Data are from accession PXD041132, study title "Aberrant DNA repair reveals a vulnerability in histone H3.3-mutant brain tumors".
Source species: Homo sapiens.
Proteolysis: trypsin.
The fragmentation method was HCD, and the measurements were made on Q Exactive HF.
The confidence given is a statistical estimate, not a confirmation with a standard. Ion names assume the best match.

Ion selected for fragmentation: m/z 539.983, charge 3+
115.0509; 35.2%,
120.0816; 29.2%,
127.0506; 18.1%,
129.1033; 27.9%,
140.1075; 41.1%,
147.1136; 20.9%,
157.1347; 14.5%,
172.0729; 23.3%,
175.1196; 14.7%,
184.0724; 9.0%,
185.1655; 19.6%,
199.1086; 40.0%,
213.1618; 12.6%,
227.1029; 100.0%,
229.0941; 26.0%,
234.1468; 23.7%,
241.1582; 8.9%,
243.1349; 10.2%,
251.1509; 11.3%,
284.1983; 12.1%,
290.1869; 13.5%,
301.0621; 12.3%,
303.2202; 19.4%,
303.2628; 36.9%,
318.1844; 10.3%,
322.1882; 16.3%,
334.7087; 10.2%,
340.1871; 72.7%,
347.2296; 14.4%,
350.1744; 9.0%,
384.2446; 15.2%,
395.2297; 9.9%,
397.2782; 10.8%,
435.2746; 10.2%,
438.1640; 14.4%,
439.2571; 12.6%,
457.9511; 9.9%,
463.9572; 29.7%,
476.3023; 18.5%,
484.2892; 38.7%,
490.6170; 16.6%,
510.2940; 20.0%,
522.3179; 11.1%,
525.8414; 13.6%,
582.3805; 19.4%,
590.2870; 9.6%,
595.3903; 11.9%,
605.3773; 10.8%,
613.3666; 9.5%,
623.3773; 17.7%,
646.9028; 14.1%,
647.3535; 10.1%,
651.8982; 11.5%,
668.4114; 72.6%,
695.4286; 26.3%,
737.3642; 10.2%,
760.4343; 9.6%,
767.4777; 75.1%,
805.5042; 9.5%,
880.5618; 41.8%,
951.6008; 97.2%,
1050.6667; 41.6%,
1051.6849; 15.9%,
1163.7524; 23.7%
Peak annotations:
147.11  y(1)
234.15  y(2)
347.23  y(3)
484.29  y(4)
668.41  y(5)
334.71  y(5)++
767.48  y(6)
384.24  y(6)++
880.56  y(7)
951.60  y(8)
476.30  y(8)++
1050.67  y(9)
525.84  y(9)++
1163.75  y(10)
582.38  y(10)++
646.90  y(11)++
695.43  y(12)++
463.96  y(12)+++
115.05  b(2)
229.09  b(3)
129.10  y(1)-H2O
438.16  b(5)-NH3
172.07  internal GN
185.17  internal LV-CO
199.11  internal PE-CO
213.16  internal LV
227.10  internal PE
243.13  internal EL
251.15  internal HL
284.20  internal VK[Propionyl]
322.19  internal K[Propionyl]H
340.19  internal PEL
435.27  internal K[Propionyl]HL
439.26  internal PELV
510.29  internal PELVA
623.38  internal PELVAL
Rank 1: GGNPELVALVK[Propionyl]HLSK
Conf.: good
Lower-ranked matches: nothing close
Mods: propionylation on K11 | Monoisotopic mass: 1616.9250 Da | Share of listed intensity explained: 73% | Bonds covered: 13 of 14 | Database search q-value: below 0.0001 | Protein: Geranylgeranyl pyrophosphate synthase (GGPS1, O95749)